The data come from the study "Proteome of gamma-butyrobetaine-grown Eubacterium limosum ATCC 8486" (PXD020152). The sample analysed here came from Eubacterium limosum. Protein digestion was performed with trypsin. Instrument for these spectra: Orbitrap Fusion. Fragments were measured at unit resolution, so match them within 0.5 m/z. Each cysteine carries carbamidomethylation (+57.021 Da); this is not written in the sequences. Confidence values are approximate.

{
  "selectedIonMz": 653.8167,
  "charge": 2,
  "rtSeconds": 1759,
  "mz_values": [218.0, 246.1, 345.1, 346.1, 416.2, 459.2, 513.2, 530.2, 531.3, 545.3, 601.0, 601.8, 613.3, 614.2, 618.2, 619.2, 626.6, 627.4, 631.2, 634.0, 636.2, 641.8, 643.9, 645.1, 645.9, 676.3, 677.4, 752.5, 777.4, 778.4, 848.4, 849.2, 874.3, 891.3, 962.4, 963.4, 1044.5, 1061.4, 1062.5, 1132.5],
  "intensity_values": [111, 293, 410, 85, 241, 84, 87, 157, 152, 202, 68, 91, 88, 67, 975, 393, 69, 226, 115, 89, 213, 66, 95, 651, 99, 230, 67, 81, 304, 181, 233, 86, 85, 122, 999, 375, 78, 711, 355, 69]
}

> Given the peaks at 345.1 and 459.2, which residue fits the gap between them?
The observed gap, 114.1, agrees with the residue mass of asparagine (N), 114.0.

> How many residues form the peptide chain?
12 residues long.

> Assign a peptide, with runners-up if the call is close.
NMVNATMEGLAR
Confidence: 0.99
Not ruled out: none

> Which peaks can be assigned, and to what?
y9 = 962.4 | y10 or b10 = 1061.4 | precursor-H2O^2+ = 645.1 | b3 = 345.1 | y9 13C = 963.4 | y7 = 777.4 | y2 or b2 = 246.1 | y4 = 416.2 | y8 = 848.4 | y6 = 676.3 | y5 = 545.3 | y7 13C = 778.4 | b5 = 530.2 | b8 = 891.3 | b6 = 631.2 | a2 = 218.0 | b5-NH3 = 513.2 | y8 13C = 849.2 | b8-NH3 = 874.3 | b4 = 459.2 | b11 = 1132.5 | y6 13C = 677.4